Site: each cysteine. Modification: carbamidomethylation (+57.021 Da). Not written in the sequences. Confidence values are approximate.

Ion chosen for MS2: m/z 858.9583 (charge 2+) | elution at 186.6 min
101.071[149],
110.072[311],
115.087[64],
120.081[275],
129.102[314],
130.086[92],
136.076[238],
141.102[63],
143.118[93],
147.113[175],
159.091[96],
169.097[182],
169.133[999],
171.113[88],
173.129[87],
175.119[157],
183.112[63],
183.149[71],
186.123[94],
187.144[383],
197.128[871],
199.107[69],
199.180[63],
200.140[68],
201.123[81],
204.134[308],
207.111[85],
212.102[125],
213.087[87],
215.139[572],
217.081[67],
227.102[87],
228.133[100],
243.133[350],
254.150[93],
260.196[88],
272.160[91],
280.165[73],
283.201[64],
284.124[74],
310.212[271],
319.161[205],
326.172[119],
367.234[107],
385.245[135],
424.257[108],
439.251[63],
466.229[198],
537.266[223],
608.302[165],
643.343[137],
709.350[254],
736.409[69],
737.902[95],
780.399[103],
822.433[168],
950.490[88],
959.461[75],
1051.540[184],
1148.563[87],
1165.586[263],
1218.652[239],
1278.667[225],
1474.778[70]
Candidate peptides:
1. IEPVLNTQLTAAFDGK, probability 0.99
PTMs: none | Formula: C77H125N19O25 | Error: -4.3 ppm | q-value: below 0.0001 | Protein: sn-glycerol-3-phosphate-binding periplasmic protein UgpB (L490_3039, A0ABR4REG5) | Residues: 409-424 | Organism: Bordetella bronchiseptica | Order not shown by the fragments: I1-E2, P3-V4
Assignments:
| m/z | ion |
|---|---|
| 215.139 | a2 |
| 243.133 | b2 |
| 129.102 | y1-18 |
| 204.134 | y2 |
| 120.081 | immonium F |
| 310.212 | internal PVL |
| 1165.586 | y11 |
| 709.350 | y7 |
| 1278.667 | y12 |
| 537.266 | y5 |
| 319.161 | y3 |
| 466.229 | y4 |
| 1051.540 | y10 |
| 147.113 | y1 |
| 822.433 | y8 |
| 608.302 | y6 |
| 101.071 | immonium Q |
| 326.172 | internal EPV |
| 424.257 | internal PVLN |
| 737.902 | y14^2 |
| 186.123 | y2-18 |
| 130.086 | y1-17 |
| 950.490 | y9 |
| 1148.563 | y11-17 |
| 1474.778 | y14 |
| 439.251 | b4 |

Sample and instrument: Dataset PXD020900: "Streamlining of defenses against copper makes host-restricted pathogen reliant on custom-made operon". The sample analysed here came from Bordetella bronchiseptica. Recorded for this sample: material: cells; medium: Stainer-Scholte medium. Proteins were cut into peptides with trypsin. MS/MS acquired on Q Exactive.